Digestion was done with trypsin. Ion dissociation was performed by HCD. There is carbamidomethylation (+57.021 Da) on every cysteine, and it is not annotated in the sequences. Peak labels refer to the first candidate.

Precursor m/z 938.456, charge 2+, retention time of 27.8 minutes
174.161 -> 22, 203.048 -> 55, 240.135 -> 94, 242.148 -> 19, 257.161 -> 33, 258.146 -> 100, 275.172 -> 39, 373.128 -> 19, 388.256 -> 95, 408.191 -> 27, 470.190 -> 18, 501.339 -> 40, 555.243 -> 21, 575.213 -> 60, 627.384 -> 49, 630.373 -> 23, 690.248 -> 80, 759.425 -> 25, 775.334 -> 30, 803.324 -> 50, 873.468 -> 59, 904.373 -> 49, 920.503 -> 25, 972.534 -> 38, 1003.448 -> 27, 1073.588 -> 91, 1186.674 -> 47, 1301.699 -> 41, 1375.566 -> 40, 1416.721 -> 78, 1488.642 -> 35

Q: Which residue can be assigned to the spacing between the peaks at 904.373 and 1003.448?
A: Measured gap 99.075 versus residue mass 99.068: a match to valine (V).

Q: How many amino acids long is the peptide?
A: 15 residues in total.

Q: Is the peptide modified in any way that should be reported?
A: Yes, the peptide is modified: acetylation on the N-terminus.

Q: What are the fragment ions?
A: 203.048 b1+ | 242.148 LQ internal | 257.161 y2-H2O+ | 258.146 y2-NH3+ | 275.172 y2+ | 388.256 y3+ | 501.339 y4+ | 575.213 b4+ | 690.248 b5+ | 759.425 y6+ | 775.334 a6+ | 803.324 b6+ | 873.468 y7+ | 904.373 b7+ | 972.534 y8+ | 1003.448 b8+ | 1073.588 y9+ | 1186.674 y10+ | 1301.699 y11+ | 1375.566 b11+ | 1416.721 y12+ | 1488.642 b12+

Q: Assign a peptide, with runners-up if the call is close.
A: (ac)-CEKDDITVNEEILQK
Estimated probability: 0.99

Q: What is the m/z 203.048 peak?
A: m/z 203.048 is b1+: the first residue (C), charge 1+.

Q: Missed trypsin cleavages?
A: 1, on the C-terminal side of K3.